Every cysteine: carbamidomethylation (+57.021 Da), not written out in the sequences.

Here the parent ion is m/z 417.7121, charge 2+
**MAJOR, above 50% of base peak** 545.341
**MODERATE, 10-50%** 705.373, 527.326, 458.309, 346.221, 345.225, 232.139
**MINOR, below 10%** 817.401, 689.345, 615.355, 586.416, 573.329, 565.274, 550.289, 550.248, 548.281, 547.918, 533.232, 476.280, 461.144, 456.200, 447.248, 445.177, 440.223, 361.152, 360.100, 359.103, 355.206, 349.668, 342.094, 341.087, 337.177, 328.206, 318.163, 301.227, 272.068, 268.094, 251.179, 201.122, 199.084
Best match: ECSLLGR (0.99)
Theoretical neutral mass: 833.4065 Da; Error: +3.7 ppm; Share of listed intensity explained: 61%; Backbone bonds with an ion: 5 of 6; Precursor neutral mass: 833.410 Da
Fragment assignments:
- SL internal, 201.122
- y2, 232.139
- b2-H2O, 272.068
- y3, 345.225
- b3-H2O, 359.103
- CSL internal, 361.152
- y4, 458.309
- y5-H2O, 527.326
- y5, 545.341
- y6, 705.373

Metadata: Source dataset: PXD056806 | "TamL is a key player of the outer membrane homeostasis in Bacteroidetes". The analysed material came from Flavobacterium johnsoniae. The sample: medium: CYE medium. Peptides were generated by digestion with trypsin. Run on timsTOF Pro.